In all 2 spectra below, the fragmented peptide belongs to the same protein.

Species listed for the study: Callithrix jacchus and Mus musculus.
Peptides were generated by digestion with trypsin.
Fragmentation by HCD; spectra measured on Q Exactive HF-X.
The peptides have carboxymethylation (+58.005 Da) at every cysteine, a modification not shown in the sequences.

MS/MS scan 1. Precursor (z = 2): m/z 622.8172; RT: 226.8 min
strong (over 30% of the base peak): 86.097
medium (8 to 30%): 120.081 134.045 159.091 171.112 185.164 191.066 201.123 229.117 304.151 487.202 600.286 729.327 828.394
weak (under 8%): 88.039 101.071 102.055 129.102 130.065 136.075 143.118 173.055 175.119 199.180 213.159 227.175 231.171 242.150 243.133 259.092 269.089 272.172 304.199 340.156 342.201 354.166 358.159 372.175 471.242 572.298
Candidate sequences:
* DLEELEVILGD - high, 99%
Explained peaks: 86.097 is immonium L/I; 88.039 is a1+; 102.055 is immonium E; 134.045 is y1+; 143.118 is LG-CO internal; 171.112 is LG internal; 173.055 is y2-H2O+; 185.164 is VI-CO internal; 191.066 is y2+; 199.180 is IL-CO internal; 201.123 is a2+; 213.159 is VI internal; 227.175 is IL internal; 229.117 is b2+; 243.133 is LE internal; 259.092 is EE internal; 304.151 is y3+; 342.201 is LEV internal; 354.166 is LEE-H2O internal; 358.159 is b3+; 372.175 is LEE internal; 471.242 is ELEV internal; 487.202 is b4+; 600.286 is b5+; 729.327 is b6+; 828.394 is b7+

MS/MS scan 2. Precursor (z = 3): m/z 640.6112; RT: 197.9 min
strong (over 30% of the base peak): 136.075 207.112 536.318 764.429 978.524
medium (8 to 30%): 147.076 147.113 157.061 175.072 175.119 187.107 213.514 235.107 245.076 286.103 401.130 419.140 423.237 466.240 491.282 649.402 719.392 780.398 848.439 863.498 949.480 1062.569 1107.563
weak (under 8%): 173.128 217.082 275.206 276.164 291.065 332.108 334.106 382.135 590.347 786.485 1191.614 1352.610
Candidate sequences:
* AYSDMCELTEEVSEKK - high, 99%
Explained peaks: 136.075 is immonium Y; 147.113 is y1+; 187.107 is VS internal; 207.112 is a2+; 217.082 is SE internal; 235.107 is b2+; 275.206 is y2+; 291.065 is CE internal; 334.106 is SDM internal; 466.240 is y8-H2O++; 491.282 is y4+; 590.347 is y5+; 719.392 is y6+; 848.439 is y7+; 949.480 is y8+; 1062.569 is y9+; 1191.614 is y10+; 1352.610 is y11+
Likely also present: SSEDVDIIFTR, charge 2, m/z 641.32; its peaks: 175.072 is b2+; 175.119 is y1+; 276.164 is y2+; 419.140 is b4+; 423.237 is y3+; 536.318 is y4+; 649.402 is y5+; 764.429 is y6+; 863.498 is y7+; 978.524 is y8+; 1107.563 is y9+

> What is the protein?
Regulator of microtubule dynamics protein 3 (RMDN3, U3FRS4, Callithrix jacchus).

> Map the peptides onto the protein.
AYSDMCELTEEVSEKK (284-299), DLEELEVILGD (461-471).

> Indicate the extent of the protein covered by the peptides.
27 of 471 residues; coverage 6%.